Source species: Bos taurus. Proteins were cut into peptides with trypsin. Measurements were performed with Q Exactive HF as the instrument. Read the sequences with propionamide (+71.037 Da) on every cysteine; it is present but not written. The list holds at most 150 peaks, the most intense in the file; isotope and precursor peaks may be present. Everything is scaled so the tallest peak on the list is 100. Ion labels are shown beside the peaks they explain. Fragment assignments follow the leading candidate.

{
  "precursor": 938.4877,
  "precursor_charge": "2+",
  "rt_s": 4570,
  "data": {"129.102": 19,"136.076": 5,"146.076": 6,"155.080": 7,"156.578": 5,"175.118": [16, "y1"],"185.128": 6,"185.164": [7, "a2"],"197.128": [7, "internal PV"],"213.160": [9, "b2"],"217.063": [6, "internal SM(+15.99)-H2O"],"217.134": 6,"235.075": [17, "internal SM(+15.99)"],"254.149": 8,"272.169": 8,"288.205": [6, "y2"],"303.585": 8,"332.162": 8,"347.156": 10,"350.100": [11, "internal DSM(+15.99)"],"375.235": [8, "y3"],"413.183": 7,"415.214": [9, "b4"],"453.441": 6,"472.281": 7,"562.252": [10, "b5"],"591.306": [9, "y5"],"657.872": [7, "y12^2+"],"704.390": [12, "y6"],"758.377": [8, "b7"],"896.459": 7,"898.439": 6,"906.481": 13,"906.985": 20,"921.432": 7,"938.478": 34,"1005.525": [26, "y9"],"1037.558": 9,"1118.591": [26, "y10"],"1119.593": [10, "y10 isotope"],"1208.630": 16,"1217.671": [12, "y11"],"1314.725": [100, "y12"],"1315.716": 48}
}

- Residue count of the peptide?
  The peptide has 17 residues.

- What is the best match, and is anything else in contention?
  #1 VLDSM(+15.99)PVLDSVLSESLR (99%)